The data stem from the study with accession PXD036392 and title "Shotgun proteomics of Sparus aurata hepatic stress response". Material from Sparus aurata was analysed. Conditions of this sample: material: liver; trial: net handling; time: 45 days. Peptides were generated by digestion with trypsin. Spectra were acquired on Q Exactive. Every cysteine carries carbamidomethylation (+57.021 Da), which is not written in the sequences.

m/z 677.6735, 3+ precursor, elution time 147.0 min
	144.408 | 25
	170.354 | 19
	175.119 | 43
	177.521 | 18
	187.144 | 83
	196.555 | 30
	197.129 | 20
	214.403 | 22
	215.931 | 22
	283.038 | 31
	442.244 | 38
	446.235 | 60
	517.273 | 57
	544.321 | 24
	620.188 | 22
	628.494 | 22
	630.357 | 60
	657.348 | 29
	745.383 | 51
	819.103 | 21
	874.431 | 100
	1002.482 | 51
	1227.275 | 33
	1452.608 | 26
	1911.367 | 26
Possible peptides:
1. TLEAELMQLQEDLAAAER [0.90]
Modified residues: none | Elemental formula: C85H143N23O32S | Intensity explained: 59% | Bond coverage: 8 of 17 | From protein: Myosin, heavy chain 11a, smooth muscle (MYH11, A0A671WNR2) | Location: 1687-1704 | Neutral mass: 2029.999 Da | Order not shown by the fragments: T1-L6, M7-L9, A15-E17
Interpreted peaks:
* 874.431 = y8
* 187.144 = a2
* 446.235 = y4
* 630.357 = y6
* 517.273 = y5
* 745.383 = y7
* 1002.482 = y9
* 175.119 = y1
* 657.348 = b6
* 197.129 = b2-H2O